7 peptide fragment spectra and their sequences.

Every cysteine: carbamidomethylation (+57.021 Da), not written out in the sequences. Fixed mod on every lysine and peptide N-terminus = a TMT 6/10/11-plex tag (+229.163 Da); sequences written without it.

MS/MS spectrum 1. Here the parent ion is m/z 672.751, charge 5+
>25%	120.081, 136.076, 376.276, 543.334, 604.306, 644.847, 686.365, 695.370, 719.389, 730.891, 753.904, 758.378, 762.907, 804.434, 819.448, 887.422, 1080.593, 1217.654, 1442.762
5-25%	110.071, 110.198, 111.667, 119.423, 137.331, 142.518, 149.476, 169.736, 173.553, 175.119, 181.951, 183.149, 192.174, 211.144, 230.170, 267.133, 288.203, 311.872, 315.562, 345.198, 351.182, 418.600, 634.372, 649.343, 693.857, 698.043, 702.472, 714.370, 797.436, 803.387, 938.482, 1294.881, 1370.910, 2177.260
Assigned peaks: 175.119 y1, 604.306 y5, 351.182 y6^2, 758.378 y7, 887.422 y8, 345.198 b1, 543.334 b3, 1080.593 b7, 1217.654 b8, 644.847 b9^2, 695.370 b10^2, 730.891 b11^2, 686.365 b10-H2O^2, 1442.762 b11-H2O, 938.482 b15-H2O^2, 183.149 internal-PL-CO, 211.144 internal-PL, 110.071 H immonium, 120.081 F immonium, 136.076 Y immonium, 230.170 whole tag
Proposed peptides:
#1 DVVFNYLHATAFQGTPLAQAVEGPSENVR - very likely, 90%
Chemical formula: C148[13C]4H232N39[15N]O46; Calculated mass: 3358.7149 Da; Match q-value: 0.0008

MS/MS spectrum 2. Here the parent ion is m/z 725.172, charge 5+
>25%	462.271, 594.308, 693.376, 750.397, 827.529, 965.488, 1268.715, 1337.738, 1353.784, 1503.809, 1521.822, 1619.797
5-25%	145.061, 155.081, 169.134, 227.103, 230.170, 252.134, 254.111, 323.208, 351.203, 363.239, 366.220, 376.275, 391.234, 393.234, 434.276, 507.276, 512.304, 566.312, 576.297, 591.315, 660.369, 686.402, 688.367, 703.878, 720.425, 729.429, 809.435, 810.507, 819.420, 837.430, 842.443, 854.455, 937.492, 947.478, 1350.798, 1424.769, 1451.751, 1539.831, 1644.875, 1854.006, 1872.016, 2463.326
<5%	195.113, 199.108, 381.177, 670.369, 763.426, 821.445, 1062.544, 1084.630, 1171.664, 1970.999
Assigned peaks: 827.529 y5, 1084.630 y7, 1171.664 y8, 1268.715 y9, 1619.797 y12, 393.234 b1, 507.276 b3, 594.308 b4, 693.376 b5, 750.397 b6, 837.430 b7, 965.488 b8, 1062.544 b9, 810.507 y5-NH3, 1337.738 y10-H3PO4, 1424.769 y11-H3PO4, 1521.822 y12-H3PO4, 1872.016 y16-H3PO4, 576.297 b4-H2O, 819.420 b7-H2O, 947.478 b8-H2O, 566.312 a4, 809.435 a7, 937.492 a8, 145.061 internal-GS, 155.081 internal-PG, 195.113 internal-PP, 199.108 internal-PT, 227.103 internal-PE, 252.134 internal-PGP, 351.203 internal-PGPV, 381.177 internal-PEPG, 391.234 internal-PPPV, 462.271 internal-PPPVA, 591.315 internal-PPVAPE, 230.170 whole tag
Proposed peptides:
#1 YGGSVGSQPPPVAPEPGPVPSS(+79.97)PSQEPPTKR - very likely, 95%
Chemical formula: C152[13C]8H252N39[15N]2O52P; Calculated mass: 3620.8282 Da

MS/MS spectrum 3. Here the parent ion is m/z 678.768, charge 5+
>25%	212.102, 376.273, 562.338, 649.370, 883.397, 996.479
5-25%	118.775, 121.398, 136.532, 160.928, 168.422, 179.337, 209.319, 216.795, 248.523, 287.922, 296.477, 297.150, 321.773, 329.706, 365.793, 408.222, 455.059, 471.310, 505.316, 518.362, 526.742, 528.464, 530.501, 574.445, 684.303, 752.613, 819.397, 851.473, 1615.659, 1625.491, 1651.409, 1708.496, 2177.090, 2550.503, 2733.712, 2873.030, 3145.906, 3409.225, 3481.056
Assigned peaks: 376.273 y1, 505.316 y2, 562.338 y3, 649.370 y4, 684.303 b3, 883.397 b5, 996.479 b6, 819.397 b5-CH4SO, 408.222 internal-PNPV
Proposed peptides:
#1 FM(+15.99)CAQLPNPVLDSISIIDTPGILSGEK - very likely, 90%
Chemical formula: C145[13C]8H251N33[15N]2O46S2; Calculated mass: 3388.8028 Da; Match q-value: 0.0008

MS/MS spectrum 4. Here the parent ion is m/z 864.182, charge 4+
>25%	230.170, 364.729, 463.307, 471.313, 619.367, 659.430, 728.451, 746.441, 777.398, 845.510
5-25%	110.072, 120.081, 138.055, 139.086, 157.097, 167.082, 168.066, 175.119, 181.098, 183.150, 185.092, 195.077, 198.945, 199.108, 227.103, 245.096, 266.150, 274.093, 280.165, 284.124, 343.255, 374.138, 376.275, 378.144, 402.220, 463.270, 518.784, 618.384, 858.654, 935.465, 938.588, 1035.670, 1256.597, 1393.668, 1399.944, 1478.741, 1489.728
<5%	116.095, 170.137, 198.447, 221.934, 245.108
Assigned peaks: 376.275 y1, 463.307 y2, 659.430 y4, 518.784 y7^2, 402.220 b2, 777.398 b5, 935.465 b7, 1256.597 b10, 1393.668 b11, 728.451 y5-H3PO4, 364.729 y5-H3PO4^2, 938.588 y7-H3PO4, 157.097 internal-GV, 167.082 internal-PS-H2O, 185.092 internal-PS, 378.144 internal-PLS(+79.97), 110.072 H immonium, 120.081 F immonium, 230.170 whole tag
Proposed peptides:
#1 GDIFDGTSFSHLPPSSSDGQGVPLS(+79.97)PVSK - very likely, 90%
Chemical formula: C144[13C]8H236N35[15N]2O52P; Calculated mass: 3452.6907 Da; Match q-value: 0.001

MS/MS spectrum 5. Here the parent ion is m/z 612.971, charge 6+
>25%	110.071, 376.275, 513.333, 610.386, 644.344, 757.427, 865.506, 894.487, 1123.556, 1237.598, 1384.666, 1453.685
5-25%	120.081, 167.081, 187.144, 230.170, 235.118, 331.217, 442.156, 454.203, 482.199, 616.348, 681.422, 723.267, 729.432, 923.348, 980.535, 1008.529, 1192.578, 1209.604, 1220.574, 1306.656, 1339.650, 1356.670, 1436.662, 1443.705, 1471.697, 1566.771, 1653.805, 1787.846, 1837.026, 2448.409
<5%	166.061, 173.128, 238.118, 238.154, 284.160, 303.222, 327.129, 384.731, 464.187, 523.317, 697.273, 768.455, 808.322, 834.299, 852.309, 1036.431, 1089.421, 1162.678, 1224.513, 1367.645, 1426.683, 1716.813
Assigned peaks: 376.275 y1, 513.333 y2, 610.386 y3, 681.422 y4, 768.455 y5, 384.731 y5^2, 865.506 y6, 980.535 y7, 1209.604 y9, 1306.656 y10, 1443.705 y11, 1716.813 y14, 1787.846 y15, 331.217 b1, 644.344 b4, 757.427 b5, 894.487 b6, 1008.529 b7, 1123.556 b8, 1237.598 b9, 1384.666 b10, 1471.697 b11, 1192.578 y9-NH3, 1426.683 y11-NH3, 1220.574 b9-NH3, 1367.645 b10-NH3, 1453.685 b11-H2O, 1566.771 b12-H2O, 1653.805 b13-H2O, 303.222 a1, 616.348 a4, 729.432 a5, 1356.670 a10, 235.118 internal-HP, 327.129 internal-PND, 442.156 internal-PNDD, 464.187 internal-HPND, 110.071 H immonium, 120.081 F immonium, 230.170 whole tag
Proposed peptides:
#1 TPSELHNDNFSLSTIAEGSHPNDDPSAPHK - near certain, 99%
Chemical formula: C152[13C]8H244N42[15N]2O55; Calculated mass: 3671.7858 Da; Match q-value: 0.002

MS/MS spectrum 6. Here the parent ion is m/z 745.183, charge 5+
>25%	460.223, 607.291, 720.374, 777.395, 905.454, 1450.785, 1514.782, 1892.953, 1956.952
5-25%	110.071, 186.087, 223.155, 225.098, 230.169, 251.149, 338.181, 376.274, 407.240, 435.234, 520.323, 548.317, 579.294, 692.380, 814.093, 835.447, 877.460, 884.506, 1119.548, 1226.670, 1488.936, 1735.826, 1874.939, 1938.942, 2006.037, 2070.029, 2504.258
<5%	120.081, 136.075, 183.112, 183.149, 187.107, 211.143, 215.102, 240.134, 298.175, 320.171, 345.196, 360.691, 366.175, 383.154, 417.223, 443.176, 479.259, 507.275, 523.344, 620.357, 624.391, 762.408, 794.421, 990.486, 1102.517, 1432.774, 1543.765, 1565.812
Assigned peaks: 376.274 y1, 523.344 y2, 624.391 y3, 884.506 y5, 1514.782 y10, 1956.952 y14, 2070.029 y15, 2504.258 y19, 345.196 b1, 460.223 b2, 607.291 b3, 720.374 b4, 777.395 b5, 905.454 b6, 1119.548 b8, 1450.785 y10-CH4SO, 1565.812 y11-CH4SO, 1892.953 y14-CH4SO, 1938.942 y14-H2O, 2006.037 y15-CH4SO, 1102.517 b8-NH3, 579.294 a3, 692.380 a4, 877.460 a6, 183.149 internal-PL-CO, 186.087 internal-GQ, 187.107 internal-VD-CO, 211.143 internal-PL, 215.102 internal-VD, 223.155 internal-HL-CO, 225.098 internal-SH, 251.149 internal-HL, 298.175 internal-PLS, 320.171 internal-LSH-H2O, 338.181 internal-LSH, 417.223 internal-RPY, 435.234 internal-PLSH, 443.176 internal-PTED, 548.317 internal-PLSHL, 110.071 H immonium, 120.081 F immonium, 136.075 Y immonium, 230.169 whole tag
Proposed peptides:
#1 DDFLGQVDVPLSHLPTEDPTM(+15.99)ERPYTFK - near certain, 99%
Chemical formula: C162[13C]8H259N37[15N]2O52S; Calculated mass: 3720.8751 Da; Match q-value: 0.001

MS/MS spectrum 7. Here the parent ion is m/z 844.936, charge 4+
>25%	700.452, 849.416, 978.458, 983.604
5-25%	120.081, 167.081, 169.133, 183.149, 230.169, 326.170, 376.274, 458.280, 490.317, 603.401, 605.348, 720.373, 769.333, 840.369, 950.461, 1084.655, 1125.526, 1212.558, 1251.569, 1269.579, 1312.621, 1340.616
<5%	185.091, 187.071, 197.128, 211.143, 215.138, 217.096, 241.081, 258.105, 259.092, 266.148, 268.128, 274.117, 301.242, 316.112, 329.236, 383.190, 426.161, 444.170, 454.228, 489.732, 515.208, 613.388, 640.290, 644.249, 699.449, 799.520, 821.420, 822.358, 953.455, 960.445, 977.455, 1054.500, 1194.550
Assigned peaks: 376.274 y1, 490.317 y2, 603.401 y3, 700.452 y4, 799.520 y5, 983.604 y7, 1084.655 y8, 329.236 b1, 458.280 b2, 605.348 b3, 720.373 b4, 849.416 b5, 978.458 b6, 1125.526 b7, 1212.558 b8, 1269.579 b9, 1340.616 b10, 960.445 b6-H2O, 1194.550 b8-H2O, 1251.569 b9-H2O, 301.242 a1, 821.420 a5, 950.461 a6, 1312.621 a10, 167.081 internal-PS-H2O, 169.133 internal-PV-CO, 183.149 internal-PI-CO, 185.091 internal-PS, 187.071 internal-EG, 197.128 internal-PV, 211.143 internal-PI, 215.138 internal-LT, 241.081 internal-EE-H2O, 258.105 internal-EGA, 259.092 internal-EE, 316.112 internal-GEE, 326.170 internal-PVE, 383.190 internal-PVEG, 454.228 internal-PVEGA, 120.081 F immonium, 230.169 whole tag
Proposed peptides:
#1 VEFDEEFSGAPVEGAGEEALTPSVPINK - near certain, 99%
Chemical formula: C145[13C]8H236N32[15N]2O51; Calculated mass: 3375.7128 Da; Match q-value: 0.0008

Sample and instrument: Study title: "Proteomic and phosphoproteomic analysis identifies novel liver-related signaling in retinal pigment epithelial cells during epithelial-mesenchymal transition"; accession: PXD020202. Organism of origin: Homo sapiens. Proteins were cut into peptides with trypsin. Recorded on Q Exactive. These are deconvoluted peaks, so an ion of higher charge, the precursor included, can appear at its 1+ m/z.